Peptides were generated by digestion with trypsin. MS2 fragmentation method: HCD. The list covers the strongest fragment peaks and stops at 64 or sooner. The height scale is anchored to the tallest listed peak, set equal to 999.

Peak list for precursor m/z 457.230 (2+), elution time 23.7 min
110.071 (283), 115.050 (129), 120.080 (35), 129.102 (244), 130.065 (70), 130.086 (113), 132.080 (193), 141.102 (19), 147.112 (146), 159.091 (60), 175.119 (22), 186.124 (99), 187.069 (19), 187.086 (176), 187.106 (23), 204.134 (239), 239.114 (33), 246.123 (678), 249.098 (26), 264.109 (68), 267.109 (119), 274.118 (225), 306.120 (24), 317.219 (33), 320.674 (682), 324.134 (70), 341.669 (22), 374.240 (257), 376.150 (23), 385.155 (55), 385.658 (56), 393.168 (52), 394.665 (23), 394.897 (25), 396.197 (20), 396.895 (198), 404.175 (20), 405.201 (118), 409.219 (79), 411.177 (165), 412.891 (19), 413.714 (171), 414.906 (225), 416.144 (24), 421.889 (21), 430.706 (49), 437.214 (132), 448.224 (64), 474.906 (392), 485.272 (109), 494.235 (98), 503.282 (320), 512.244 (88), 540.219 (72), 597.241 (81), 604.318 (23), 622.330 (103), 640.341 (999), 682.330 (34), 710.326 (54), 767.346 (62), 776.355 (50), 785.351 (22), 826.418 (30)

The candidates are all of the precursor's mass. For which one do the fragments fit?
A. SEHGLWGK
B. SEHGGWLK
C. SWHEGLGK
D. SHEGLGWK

C
Tally of matched b and y ions: 6 for A, 4 for B, 15 for C and 4 for D.

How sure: 99%
Peak labels: 147.112 (y_1), 204.134 (y_2), 317.219 (y_3), 374.240 (y_4), 503.282 (y_5), 640.341 (y_6), 320.674 (y_6++), 826.418 (y_7), 413.714 (y_7++), 274.118 (b_2), 411.177 (b_3), 540.219 (b_4), 597.241 (b_5), 710.326 (b_6), 767.346 (b_7), 129.102 (y_1-H2O), 130.086 (y_1-NH3), 186.124 (y_2-H2O), 187.106 (y_2-NH3), 485.272 (y_5-H2O), 622.330 (y_6-H2O), 405.201 (y_7-NH3++), 393.168 (b_3-H2O), 246.123 (a_2), 682.330 (a_6), 448.224 (precursor-H2O++), 239.114 (int. HE-CO), 249.098 (int. HE-H2O), 267.109 (int. HE), 437.214 (int. HEGL), 110.071 (imm. H), 159.091 (imm. W)